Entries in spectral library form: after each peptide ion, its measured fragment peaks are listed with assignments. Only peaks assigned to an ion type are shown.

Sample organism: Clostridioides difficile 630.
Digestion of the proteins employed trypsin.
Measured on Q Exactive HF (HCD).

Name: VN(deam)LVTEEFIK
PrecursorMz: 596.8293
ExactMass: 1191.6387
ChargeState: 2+
peaks:
- [102.055, 0.13, "immonium E"]
- [120.081, 0.84, "immonium F"]
- [129.103, 0.93, "y1-H2O"]
- [130.087, 0.39, "y1-NH3"]
- [147.113, 0.47, "y1"]
- [201.124, 0.63, "internal VT"]
- [215.103, 0.52, "b2"]
- [229.118, 0.33, "internal N(deam)L"]
- [260.197, 0.16, "y2"]
- [300.193, 0.39, "a3"]
- [328.188, 0.19, "b3"]
- [360.142, 0.27, "internal TEE"]
- [407.265, 0.22, "y3"]
- [536.310, 0.28, "y4"]
- [665.350, 0.17, "y5"]
- [766.399, 0.93, "y6"]
- [865.466, 1.00, "y7"]
- [978.545, 0.20, "y8"]
- [1093.579, 0.53, "y9"]
Confidence in the match: 0.99